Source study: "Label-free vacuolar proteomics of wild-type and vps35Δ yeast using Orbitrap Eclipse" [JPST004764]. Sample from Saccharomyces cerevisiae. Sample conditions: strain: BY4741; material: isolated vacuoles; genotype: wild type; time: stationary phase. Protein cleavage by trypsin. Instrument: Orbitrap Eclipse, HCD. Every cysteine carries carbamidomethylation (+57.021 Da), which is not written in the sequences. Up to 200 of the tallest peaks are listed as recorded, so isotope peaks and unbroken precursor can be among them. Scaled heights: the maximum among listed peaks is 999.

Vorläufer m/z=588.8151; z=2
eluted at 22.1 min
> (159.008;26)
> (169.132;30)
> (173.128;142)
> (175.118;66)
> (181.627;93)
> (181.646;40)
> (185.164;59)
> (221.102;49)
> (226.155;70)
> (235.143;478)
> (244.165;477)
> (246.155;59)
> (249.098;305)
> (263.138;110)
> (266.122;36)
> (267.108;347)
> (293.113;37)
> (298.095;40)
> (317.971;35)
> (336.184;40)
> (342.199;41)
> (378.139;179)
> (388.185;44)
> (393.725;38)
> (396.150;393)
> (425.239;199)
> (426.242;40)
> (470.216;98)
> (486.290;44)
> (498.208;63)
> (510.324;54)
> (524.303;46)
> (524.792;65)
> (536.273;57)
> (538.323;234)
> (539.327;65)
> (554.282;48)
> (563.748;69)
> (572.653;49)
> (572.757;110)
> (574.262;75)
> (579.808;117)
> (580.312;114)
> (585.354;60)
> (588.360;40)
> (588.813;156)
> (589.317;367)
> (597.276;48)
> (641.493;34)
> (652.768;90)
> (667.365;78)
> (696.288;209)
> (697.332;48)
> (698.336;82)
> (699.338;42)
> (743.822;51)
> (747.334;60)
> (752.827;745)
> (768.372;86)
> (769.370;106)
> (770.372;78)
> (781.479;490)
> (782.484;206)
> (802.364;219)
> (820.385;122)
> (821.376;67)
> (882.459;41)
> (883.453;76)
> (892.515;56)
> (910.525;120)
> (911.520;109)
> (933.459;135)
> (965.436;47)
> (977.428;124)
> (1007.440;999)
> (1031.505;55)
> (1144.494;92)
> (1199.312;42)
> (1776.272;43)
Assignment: EHEPVVEIPK (prob. 99%)
Mods: none; Molecular formula: C53H85N13O17; Mass error: -2.5 ppm; Share of listed intensity explained: 42%; Cleavage: one end was not made by the enzyme; Order not shown by the fragments: P4-V5, P9-K10
Matched peaks:
244.165 → y2 +PK
486.290 → y4 +EI
585.354 → y5 +V
781.479 → y7 +PV
910.525 → y8 +E
524.303 → y9^2+ +H
267.108 → b2 +EH
396.150 → b3 +E
820.385 → b7
933.459 → b8 +I
226.155 → y2-18
892.515 → y8-18
249.098 → b2-18
378.139 → b3-18
574.262 → b5-18
802.364 → b7-18
579.808 → prec-18^2+
588.813 → prec^2+
342.199 → int(VEI)
425.239 → int(EPVV)
538.323 → int(PVVEI)
426.242 → int(EPVV) isotope
539.327 → int(PVVEI) isotope
580.312 → prec-18^2+ isotope
782.484 → y7 isotope